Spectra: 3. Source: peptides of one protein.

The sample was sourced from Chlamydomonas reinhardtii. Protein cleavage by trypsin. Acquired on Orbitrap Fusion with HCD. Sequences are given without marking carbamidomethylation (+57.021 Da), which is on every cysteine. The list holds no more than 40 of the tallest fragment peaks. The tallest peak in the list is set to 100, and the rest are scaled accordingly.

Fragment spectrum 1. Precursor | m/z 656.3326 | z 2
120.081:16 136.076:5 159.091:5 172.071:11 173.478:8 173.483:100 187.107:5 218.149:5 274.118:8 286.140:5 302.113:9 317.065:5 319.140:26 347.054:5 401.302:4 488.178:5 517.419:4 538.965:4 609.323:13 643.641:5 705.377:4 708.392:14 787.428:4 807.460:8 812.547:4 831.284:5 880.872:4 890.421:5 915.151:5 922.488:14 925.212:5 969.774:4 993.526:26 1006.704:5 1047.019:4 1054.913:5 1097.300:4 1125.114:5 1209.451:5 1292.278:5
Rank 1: NGFADVVYLDAK - 99%
Peak annotations: imm F (120.081), imm Y (136.076), b2 (172.071), y2 (218.149), ADV internal (286.140), b3-NH3 (302.113), b3 (319.140), b5-NH3 (488.178), y5 (609.323), y6 (708.392), y7 (807.460), y8 (922.488), y9 (993.526)

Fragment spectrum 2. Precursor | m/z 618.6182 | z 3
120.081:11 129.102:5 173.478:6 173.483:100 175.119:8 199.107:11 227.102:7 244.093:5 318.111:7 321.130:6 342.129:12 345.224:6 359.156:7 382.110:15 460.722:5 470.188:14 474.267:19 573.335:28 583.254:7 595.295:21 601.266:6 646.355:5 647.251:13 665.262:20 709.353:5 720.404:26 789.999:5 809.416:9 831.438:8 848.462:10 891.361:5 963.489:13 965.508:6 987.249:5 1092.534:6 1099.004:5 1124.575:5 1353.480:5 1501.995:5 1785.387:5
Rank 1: M[Oxidation]SM[Oxidation]PSVPEDQFVEAVR - 99%
Peak annotations: imm F (120.081), y1 (175.119), PE-CO internal (199.107), PE internal (227.102), DQ internal (244.093), b3-CH4SO (318.111), PED internal (342.129), y3 (345.224), b3 (382.110), PEDQ internal (470.188), y4 (474.267), y5 (573.335), y10^2+ (595.295), b6-CH4SO (601.266), b6-H2O (647.251), b6 (665.262), y6 (720.404), y7-NH3 (831.438), y7 (848.462), b8 (891.361), y8 (963.489), y9 (1092.534)

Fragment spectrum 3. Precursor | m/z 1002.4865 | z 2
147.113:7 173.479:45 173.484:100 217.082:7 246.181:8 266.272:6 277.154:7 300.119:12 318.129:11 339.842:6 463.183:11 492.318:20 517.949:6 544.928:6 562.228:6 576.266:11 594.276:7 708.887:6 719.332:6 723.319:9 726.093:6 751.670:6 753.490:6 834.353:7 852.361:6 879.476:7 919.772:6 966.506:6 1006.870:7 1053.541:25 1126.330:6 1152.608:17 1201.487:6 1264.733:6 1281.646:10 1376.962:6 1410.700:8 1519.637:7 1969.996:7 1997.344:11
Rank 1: TDTYLEEVSSCNIFVVK - 99%
Peak annotations: y1 (147.113), b2 (217.082), y2 (246.181), YL internal (277.154), b3-H2O (300.119), b3 (318.129), b4-H2O (463.183), y4 (492.318), b5-H2O (576.266), b5 (594.276), b6 (723.319), b7-H2O (834.353), b7 (852.361), y7 (879.476), y8 (966.506), y9 (1053.541), y10 (1152.608), y11 (1281.646), y12 (1410.700)

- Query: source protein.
  Branched-chain-amino-acid aminotransferase (CHLRE_05g245900v5, A0A2K3DS60).

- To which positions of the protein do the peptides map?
  MSMPSVPEDQFVEAVR (146-161), NGFADVVYLDAK (259-270), TDTYLEEVSSCNIFVVK (271-287).

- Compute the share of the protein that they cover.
  Sequence coverage: 45/396 residues, 11%.